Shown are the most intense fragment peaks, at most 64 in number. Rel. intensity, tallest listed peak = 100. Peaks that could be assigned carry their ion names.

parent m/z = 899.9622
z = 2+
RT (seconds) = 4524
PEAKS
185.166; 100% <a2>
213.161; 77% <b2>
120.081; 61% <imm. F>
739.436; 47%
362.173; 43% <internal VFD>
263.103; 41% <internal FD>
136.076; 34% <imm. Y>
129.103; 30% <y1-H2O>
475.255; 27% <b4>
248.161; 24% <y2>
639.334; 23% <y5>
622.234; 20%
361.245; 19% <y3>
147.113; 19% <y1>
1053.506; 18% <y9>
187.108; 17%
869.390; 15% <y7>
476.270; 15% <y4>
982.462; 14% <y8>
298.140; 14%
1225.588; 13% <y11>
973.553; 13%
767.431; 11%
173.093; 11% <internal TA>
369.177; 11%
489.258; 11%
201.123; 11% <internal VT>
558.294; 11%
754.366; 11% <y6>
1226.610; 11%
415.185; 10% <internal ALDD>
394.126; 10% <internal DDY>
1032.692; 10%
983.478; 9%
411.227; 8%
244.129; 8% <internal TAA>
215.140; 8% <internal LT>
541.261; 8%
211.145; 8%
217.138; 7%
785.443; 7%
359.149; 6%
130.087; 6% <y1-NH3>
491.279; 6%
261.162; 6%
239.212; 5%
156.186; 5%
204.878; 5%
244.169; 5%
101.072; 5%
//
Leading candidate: LVFDVTAALDDYDLTK - almost certain
Mods: none
Matched intensity: 71%
Bonds covered: 12 of 15

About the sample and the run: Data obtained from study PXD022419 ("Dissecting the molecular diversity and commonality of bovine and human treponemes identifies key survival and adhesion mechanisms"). Recorded for this sample: material: cell pellet. Peptides were generated by digestion with trypsin. Instrument used: Q Exactive.